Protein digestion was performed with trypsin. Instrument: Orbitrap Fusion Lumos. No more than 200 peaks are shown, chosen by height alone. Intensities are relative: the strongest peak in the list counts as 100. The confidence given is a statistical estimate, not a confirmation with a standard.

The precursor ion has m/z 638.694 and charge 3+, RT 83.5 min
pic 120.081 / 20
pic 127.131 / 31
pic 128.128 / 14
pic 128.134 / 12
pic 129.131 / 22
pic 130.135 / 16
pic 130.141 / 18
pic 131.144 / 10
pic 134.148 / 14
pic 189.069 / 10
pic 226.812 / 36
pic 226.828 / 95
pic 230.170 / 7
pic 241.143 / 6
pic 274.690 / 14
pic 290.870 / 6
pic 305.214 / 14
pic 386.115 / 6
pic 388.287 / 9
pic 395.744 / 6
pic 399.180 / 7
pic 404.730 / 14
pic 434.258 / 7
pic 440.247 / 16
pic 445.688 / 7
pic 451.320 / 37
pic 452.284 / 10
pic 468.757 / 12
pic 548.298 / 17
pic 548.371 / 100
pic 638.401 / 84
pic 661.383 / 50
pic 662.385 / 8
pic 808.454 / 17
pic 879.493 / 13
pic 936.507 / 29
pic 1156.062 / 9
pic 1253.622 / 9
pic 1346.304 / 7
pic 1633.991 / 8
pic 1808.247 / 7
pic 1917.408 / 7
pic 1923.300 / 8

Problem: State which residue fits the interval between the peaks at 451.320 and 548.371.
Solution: The spacing comes out at 97.051. That corresponds to proline (P), residue mass 97.053.

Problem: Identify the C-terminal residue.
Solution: K, lysine.

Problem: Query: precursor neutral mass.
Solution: 1913.060 Da, i.e. (m/z − 1.00728) × 3.

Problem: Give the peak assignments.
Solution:
- y2, 548.371
- b3, 661.383
- y1, 451.320
- reporter, 127.131
- b6, 936.507
- reporter, 129.131
- imm F, 120.081
- reporter, 130.141
- b4, 808.454
- b2, 548.298
- reporter, 130.135
- intact tag, 305.214
- reporter, 134.148
- reporter, 128.128
- y2^2, 274.690
- b5, 879.493
- reporter, 128.134
- reporter, 131.144
- GM internal, 189.069
- b9, 1253.622
- b3 iso1, 662.385
- b1, 434.258

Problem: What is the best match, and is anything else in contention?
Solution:
  (+304.21)-ENIFAGMGELPK(+304.21), 99%

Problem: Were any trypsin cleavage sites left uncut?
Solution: Missed cleavages: none.